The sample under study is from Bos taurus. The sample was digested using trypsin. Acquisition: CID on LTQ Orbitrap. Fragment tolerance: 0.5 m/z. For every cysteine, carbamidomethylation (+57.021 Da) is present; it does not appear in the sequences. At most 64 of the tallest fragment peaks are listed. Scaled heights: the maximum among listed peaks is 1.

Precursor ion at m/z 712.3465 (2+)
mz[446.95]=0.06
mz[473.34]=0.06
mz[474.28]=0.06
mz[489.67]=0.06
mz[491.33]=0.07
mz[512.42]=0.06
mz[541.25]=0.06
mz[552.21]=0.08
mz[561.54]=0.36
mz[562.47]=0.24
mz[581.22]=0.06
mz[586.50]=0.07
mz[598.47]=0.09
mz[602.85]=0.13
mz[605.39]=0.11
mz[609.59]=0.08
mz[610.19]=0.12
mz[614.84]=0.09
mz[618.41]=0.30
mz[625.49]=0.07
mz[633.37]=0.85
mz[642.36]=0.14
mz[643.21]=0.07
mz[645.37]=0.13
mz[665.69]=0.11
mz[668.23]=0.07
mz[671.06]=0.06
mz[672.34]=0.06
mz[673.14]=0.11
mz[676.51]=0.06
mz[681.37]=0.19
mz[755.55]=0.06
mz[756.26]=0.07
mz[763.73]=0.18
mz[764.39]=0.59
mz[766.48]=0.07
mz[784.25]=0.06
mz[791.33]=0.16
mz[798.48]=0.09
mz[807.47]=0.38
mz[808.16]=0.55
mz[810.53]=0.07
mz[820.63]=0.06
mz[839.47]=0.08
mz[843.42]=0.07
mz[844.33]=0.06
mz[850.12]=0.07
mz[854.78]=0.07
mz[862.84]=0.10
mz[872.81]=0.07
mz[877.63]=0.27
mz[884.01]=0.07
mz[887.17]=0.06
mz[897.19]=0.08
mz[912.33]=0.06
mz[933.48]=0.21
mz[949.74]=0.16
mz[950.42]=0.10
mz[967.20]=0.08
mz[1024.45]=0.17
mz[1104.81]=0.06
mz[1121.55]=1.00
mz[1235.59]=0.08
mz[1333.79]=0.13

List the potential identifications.
TSNPFLMAAQESK [highly likely]

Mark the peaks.
1121.55 → y10
633.37 → y6
764.39 → y7
561.54 → y10(2+)
618.41 → y11(2+)
877.63 → y8
933.48 → b9
1024.45 → y9
791.33 → b7
642.36 → b6-H2O
1235.59 → y11
491.33 → y4
474.28 → y4-NH3
473.34 → y4-H2O

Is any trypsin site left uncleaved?
Zero.

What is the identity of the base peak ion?
The ion observed at m/z 1121.55 is y10. It represents the last 10 residues (PFLMAAQESK), charge 1+.

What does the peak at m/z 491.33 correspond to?
What appears at m/z 491.33 is y4, namely the last 4 residues (QESK), charge 1+.